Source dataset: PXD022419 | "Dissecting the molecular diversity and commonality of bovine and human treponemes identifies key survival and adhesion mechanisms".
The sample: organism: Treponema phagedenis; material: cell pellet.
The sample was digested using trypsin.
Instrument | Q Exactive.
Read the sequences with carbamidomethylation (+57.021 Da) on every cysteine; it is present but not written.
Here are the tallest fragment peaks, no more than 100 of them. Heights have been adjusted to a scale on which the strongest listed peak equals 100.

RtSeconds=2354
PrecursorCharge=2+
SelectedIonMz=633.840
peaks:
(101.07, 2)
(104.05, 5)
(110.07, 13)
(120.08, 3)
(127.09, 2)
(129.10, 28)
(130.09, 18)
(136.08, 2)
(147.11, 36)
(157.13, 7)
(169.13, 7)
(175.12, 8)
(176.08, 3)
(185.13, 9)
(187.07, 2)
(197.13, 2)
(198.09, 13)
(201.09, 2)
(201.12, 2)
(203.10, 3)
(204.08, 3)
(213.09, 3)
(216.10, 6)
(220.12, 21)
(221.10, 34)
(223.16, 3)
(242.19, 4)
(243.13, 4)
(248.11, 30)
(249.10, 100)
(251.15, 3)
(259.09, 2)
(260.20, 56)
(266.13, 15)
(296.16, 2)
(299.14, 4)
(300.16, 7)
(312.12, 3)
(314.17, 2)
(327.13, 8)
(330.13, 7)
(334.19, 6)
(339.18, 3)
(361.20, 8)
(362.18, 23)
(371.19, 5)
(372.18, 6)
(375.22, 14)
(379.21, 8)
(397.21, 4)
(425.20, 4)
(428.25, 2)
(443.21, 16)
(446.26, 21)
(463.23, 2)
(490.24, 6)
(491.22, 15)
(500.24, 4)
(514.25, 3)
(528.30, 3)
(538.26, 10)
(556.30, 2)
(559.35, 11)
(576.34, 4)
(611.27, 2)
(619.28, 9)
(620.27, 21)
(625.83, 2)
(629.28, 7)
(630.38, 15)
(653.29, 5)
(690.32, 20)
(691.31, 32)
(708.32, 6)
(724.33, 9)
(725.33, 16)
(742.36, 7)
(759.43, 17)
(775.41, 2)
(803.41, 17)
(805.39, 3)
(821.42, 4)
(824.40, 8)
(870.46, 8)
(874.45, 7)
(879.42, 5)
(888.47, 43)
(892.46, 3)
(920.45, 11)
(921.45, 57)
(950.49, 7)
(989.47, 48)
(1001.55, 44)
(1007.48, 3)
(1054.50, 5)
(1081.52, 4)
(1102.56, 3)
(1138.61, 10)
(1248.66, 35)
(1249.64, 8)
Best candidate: QHIEEAIADLK
Posterior probability: 99%
Next best: n/a
Theoretical neutral mass: 1265.6616 Da | Bond coverage: 10 of 10 | Protein: Chaperone protein DnaK (dnaK, A0A0B7GVT9) | Protein positions: 557-567 | Neutral mass: 1265.665 Da | Order taken from the database: none
Fragment ions: 147.11 -> y1; 260.20 -> y2; 375.22 -> y3; 446.26 -> y4; 559.35 -> y5; 630.38 -> y6; 759.43 -> y7; 888.47 -> y8; 1001.55 -> y9; 1138.61 -> y10; 266.13 -> b2; 379.21 -> b3; 821.42 -> b7; 892.46 -> b8; 1007.48 -> b9; 129.10 -> y1-H2O; 130.09 -> y1-NH3; 242.19 -> y2-H2O; 428.25 -> y4-H2O; 870.46 -> y8-H2O; 248.11 -> b2-H2O; 249.10 -> b2-NH3; 361.20 -> b3-H2O; 362.18 -> b3-NH3; 490.24 -> b4-H2O; 491.22 -> b4-NH3; 619.28 -> b5-H2O; 620.27 -> b5-NH3; 690.32 -> b6-H2O; 691.31 -> b6-NH3; 803.41 -> b7-H2O; 874.45 -> b8-H2O; 989.47 -> b9-H2O; 1102.56 -> b10-H2O; 101.07 -> a1; 157.13 -> internal AI-CO; 185.13 -> internal AI; 187.07 -> internal AD; 201.09 -> internal EA; 223.16 -> internal HI-CO; 243.13 -> internal IE; 251.15 -> internal HI; 259.09 -> internal EE; 296.16 -> internal EAI-H2O; 300.16 -> internal IAD; 312.12 -> internal EEA-H2O; 314.17 -> internal EAI; 330.13 -> internal EEA; 371.19 -> internal AIAD; 372.18 -> internal IEE; 443.21 -> internal IEEA; 110.07 -> imm H
Apparently also in the isolation window: GGTEPVADFTDR (2+), giving 175.12 -> y1; 216.10 -> b3; 538.26 -> y4; 653.29 -> y5; 724.33 -> y6; 920.45 -> y8